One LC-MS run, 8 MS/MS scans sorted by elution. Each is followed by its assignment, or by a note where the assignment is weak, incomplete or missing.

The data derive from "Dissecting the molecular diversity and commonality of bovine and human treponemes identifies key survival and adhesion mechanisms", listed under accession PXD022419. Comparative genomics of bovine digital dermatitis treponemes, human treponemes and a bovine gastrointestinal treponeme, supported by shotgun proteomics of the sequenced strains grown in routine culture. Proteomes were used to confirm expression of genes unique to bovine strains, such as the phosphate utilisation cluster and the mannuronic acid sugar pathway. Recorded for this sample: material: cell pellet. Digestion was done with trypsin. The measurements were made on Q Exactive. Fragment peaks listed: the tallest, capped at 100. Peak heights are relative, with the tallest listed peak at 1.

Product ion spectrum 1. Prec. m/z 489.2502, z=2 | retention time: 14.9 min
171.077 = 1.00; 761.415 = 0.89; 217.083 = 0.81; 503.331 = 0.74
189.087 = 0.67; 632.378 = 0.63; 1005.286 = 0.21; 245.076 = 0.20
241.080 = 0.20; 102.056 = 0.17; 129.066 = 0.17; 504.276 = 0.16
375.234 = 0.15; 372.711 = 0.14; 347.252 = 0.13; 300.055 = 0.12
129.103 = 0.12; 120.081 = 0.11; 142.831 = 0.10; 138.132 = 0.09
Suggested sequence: TDEESLRK
Certainty: likely, 80%
Competing matches: something else (long shot, 20%)
Fragment annotation: 102.06 (imm. E); 129.10 (y_1-H2O); 189.09 (a_2); 217.08 (b_2); 245.08 (int(DE)); 503.33 (y_4); 632.38 (y_5); 761.42 (y_6)

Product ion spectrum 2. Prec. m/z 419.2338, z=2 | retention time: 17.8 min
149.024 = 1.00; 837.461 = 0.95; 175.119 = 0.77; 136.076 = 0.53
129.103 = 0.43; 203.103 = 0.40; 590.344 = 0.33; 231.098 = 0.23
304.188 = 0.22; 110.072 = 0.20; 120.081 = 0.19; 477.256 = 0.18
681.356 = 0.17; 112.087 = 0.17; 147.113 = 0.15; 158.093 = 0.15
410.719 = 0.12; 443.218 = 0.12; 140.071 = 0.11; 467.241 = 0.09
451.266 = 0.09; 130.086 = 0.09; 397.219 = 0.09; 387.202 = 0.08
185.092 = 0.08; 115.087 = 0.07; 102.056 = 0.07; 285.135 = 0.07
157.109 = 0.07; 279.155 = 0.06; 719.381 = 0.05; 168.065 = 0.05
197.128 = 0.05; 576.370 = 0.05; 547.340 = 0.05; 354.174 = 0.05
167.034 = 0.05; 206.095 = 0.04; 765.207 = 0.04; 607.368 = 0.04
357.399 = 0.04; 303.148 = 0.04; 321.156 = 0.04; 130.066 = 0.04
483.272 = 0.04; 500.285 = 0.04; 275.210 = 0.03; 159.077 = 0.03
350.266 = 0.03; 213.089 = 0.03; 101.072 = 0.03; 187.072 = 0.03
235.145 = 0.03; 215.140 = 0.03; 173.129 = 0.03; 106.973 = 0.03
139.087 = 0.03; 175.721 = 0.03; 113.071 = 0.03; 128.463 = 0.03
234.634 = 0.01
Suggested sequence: no confident match

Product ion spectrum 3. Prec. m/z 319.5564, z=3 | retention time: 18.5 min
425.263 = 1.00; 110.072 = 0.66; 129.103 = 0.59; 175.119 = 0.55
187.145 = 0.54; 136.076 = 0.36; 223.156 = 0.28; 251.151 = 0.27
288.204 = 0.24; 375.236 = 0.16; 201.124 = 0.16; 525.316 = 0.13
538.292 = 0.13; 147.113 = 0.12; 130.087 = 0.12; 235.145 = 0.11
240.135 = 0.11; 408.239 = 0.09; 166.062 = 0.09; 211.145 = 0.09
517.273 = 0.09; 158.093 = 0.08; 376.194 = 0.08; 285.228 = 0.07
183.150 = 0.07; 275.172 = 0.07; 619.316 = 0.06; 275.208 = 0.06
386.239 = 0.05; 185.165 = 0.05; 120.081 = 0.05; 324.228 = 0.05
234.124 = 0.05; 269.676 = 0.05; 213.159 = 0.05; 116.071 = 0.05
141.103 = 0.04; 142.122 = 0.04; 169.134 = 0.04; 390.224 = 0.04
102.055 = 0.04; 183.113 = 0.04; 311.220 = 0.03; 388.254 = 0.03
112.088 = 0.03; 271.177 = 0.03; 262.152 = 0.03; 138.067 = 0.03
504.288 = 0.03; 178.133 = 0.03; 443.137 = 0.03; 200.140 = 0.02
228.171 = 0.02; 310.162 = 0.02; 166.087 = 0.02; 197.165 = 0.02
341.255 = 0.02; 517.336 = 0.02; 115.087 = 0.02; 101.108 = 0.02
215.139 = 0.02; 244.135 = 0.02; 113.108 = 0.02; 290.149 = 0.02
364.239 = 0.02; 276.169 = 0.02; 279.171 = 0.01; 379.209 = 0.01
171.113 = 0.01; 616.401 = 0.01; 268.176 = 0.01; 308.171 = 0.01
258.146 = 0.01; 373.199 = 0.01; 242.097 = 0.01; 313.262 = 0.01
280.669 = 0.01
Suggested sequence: KVIVLEKK
Certainty: likely, 65%
Competing matches: something else (long shot, 35%)
Fragment annotation: 101.11 (a_1); 102.06 (imm. E); 129.10 (y_1-H2O); 130.09 (y_1-NH3); 147.11 (y_1); 211.15 (b_2-NH3); 228.17 (b_2); 275.21 (y_2); 313.26 (a_3); 324.23 (b_3-NH3); 341.26 (b_3); 386.24 (y_3-H2O); 517.34 (y_4); 616.40 (y_5)

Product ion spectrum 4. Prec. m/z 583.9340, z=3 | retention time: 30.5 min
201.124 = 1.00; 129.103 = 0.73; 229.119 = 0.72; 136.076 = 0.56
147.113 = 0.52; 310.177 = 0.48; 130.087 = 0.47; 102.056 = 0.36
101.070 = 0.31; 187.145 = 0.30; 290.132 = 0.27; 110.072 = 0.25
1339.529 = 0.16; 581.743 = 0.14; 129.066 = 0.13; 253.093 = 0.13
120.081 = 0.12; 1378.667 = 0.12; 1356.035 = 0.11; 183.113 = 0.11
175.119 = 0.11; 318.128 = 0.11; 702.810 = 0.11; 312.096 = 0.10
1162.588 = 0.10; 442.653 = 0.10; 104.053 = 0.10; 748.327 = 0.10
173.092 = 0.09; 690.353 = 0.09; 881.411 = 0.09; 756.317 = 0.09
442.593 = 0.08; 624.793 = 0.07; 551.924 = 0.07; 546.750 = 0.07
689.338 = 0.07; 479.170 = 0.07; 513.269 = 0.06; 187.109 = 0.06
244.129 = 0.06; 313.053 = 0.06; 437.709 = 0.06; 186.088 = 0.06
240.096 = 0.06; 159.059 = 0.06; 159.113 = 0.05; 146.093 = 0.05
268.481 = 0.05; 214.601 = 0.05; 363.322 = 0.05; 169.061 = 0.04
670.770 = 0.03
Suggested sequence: no confident match

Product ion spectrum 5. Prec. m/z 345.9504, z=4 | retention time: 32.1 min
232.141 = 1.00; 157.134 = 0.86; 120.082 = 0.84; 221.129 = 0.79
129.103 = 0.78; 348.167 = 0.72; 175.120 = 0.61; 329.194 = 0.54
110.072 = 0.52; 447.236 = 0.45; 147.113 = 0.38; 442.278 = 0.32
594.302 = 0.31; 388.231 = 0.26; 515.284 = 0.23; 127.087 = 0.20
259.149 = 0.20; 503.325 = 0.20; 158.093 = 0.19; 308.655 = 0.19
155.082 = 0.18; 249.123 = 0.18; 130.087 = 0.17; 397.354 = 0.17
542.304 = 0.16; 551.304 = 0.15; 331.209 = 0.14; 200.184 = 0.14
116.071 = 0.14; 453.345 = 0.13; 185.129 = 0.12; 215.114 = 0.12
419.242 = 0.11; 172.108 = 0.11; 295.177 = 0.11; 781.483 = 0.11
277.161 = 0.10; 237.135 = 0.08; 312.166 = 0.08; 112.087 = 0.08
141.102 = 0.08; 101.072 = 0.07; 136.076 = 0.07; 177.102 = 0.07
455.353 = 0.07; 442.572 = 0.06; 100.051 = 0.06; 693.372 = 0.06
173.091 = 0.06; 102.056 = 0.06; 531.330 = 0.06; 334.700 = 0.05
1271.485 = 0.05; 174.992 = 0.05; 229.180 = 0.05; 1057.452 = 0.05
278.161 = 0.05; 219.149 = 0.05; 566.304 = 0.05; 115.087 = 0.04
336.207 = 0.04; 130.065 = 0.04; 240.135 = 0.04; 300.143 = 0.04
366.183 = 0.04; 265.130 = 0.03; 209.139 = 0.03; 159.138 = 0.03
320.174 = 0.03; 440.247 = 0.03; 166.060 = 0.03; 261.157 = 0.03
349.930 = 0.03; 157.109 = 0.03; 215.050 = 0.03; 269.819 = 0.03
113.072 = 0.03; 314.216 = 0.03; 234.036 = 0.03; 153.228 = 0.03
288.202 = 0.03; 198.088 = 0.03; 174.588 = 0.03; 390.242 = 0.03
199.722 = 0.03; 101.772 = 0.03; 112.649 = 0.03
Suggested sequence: EVHVFVKGPGVGR
Certainty: near certain, 98%
Competing matches: none
PTMs: none
Molecular formula: C63H101N19O16
Fragment annotation: 102.06 (a_1); 110.07 (imm. H); 112.09 (imm. R-NH3); 120.08 (imm. F); 157.11 (y_1-H2O); 158.09 (y_1-NH3); 174.59 (b_3-H2O++); 175.12 (y_1); 215.11 (y_2-NH3); 232.14 (y_2); 331.21 (y_3); 336.21 (int(VHV)); 348.17 (b_3-H2O); 388.23 (y_4); 447.24 (b_4-H2O); 542.30 (y_6); 594.30 (b_5-H2O); 693.37 (b_6-H2O)

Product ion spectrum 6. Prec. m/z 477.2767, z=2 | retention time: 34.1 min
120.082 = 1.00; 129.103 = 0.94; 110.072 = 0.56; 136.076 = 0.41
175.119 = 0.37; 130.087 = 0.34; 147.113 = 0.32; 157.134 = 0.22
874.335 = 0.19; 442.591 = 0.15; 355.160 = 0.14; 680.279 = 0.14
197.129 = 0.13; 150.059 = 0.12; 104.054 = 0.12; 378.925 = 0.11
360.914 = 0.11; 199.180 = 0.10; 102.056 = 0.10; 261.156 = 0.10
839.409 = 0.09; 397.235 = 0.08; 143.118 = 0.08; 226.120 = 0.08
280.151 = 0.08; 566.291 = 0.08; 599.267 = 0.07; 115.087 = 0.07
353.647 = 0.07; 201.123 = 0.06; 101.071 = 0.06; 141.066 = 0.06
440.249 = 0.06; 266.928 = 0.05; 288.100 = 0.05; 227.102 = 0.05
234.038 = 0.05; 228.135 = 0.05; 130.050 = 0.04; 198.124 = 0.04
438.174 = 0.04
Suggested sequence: no peptide assigned

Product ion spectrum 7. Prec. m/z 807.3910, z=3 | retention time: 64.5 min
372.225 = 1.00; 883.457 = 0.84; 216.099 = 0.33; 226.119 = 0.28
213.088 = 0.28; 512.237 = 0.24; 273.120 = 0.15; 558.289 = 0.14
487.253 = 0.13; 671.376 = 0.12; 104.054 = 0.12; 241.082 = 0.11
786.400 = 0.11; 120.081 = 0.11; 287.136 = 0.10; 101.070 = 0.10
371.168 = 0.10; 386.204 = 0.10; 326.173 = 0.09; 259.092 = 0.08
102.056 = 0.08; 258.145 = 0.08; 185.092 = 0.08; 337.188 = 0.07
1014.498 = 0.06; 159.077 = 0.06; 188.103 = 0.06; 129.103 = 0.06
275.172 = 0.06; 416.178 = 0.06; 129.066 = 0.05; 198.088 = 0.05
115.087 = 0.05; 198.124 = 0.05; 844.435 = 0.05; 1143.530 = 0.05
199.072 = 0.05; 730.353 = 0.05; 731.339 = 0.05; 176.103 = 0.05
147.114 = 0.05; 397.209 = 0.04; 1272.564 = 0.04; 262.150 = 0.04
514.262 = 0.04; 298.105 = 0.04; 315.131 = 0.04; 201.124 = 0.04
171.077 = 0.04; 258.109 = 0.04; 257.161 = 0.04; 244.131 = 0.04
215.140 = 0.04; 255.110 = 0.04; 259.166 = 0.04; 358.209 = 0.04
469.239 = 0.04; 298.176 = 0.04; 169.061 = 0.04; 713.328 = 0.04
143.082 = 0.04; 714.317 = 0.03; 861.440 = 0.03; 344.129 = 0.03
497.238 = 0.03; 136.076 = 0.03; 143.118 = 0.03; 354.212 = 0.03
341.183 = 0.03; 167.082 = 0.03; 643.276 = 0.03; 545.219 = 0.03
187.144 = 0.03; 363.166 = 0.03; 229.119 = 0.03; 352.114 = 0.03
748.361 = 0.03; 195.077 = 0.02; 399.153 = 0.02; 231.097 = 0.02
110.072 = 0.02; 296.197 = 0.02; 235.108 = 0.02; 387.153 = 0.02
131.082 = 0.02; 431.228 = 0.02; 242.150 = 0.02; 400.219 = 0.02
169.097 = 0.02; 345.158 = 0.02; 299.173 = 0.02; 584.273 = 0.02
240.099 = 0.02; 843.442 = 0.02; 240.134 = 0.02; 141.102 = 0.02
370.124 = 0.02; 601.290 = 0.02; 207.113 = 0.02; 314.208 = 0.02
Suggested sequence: no reliable match
A peptide near this m/z would explain some peaks: NTGIQSFITGQEEMPDIADPQK [z=3] - 147.11 (y_1); 216.10 (b_2); 273.12 (b_3); 275.17 (y_2); 372.23 (y_3); 386.20 (b_4); 487.25 (y_4); 514.26 (b_5); 558.29 (y_5); 601.29 (b_6); 671.38 (y_6); 748.36 (b_7); 786.40 (y_7); 883.46 (y_8); 1014.50 (y_9); 1143.53 (y_10)

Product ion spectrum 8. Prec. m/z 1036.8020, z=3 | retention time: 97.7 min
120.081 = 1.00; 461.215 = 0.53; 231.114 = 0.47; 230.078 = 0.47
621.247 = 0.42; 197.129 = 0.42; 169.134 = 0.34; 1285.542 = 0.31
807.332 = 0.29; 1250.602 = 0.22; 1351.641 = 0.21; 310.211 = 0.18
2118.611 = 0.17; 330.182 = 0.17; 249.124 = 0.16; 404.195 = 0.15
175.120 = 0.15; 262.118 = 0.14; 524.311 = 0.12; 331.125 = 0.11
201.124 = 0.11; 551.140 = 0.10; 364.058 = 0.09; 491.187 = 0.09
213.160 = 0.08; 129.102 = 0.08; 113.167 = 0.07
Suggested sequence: no reliable match